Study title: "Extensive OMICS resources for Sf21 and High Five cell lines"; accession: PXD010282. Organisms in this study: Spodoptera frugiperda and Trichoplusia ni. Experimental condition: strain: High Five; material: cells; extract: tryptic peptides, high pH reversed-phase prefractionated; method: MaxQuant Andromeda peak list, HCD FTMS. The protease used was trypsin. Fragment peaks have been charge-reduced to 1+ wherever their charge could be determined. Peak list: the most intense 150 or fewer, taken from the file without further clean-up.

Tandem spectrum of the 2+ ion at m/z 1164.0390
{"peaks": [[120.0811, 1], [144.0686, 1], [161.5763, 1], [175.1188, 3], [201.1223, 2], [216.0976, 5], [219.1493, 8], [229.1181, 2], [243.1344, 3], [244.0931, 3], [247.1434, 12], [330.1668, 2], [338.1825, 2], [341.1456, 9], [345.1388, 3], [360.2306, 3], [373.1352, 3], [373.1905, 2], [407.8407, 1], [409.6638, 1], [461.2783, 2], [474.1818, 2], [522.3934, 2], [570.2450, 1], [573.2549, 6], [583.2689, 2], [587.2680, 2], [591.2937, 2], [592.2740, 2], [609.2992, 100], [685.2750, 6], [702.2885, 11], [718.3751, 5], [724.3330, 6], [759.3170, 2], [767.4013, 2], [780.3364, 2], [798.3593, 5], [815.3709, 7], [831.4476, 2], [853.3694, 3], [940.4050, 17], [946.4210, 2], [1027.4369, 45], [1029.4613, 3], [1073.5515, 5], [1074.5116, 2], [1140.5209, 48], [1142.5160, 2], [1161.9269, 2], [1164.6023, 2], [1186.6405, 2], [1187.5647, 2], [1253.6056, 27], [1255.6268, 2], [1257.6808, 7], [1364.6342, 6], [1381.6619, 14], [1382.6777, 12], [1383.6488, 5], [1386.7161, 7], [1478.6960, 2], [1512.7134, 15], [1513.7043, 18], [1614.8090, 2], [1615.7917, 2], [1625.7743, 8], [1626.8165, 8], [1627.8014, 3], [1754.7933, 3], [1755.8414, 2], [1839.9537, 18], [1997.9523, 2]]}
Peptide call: DITNEELMQILSSEDPSSYR
Assignment confidence: very high, 99%
Mods: none
Calculated monoisotopic mass: 2326.0635 Da
Precursor mass error: -0.0 ppm
Bonds covered: 15 of 19
Taxon: Trichoplusia ni
Neutral mass: 2326.063 Da
Order taken from the database: D1-I2, N4-E5, P16-S18
What each peak is:
m/z 175.1188: y1
m/z 201.1223: a2
m/z 216.0976: internal-TN
m/z 229.1181: b2
m/z 243.1344: internal-EL
m/z 244.0931: internal-NE
m/z 330.1668: b3
m/z 338.1825: y2
m/z 345.1388: internal-TNE
m/z 373.1352: internal-NEE
m/z 373.1905: internal-LMQ
m/z 474.1818: internal-TNEE
m/z 573.2549: b5
m/z 591.2937: y5-H2O
m/z 592.2740: y5-NH3
m/z 609.2992: y5
m/z 685.2750: b6-NH3
m/z 702.2885: b6
m/z 724.3330: y6
m/z 798.3593: b7-NH3
m/z 815.3709: b7
m/z 853.3694: y7
m/z 940.4050: y8
m/z 946.4210: b8
m/z 1027.4369: y9
m/z 1140.5209: y10
m/z 1187.5647: b10
m/z 1253.6056: y11
m/z 1364.6342: y12-NH3
m/z 1381.6619: y12
m/z 1512.7134: y13
m/z 1513.7043: y13 isotope
m/z 1625.7743: y14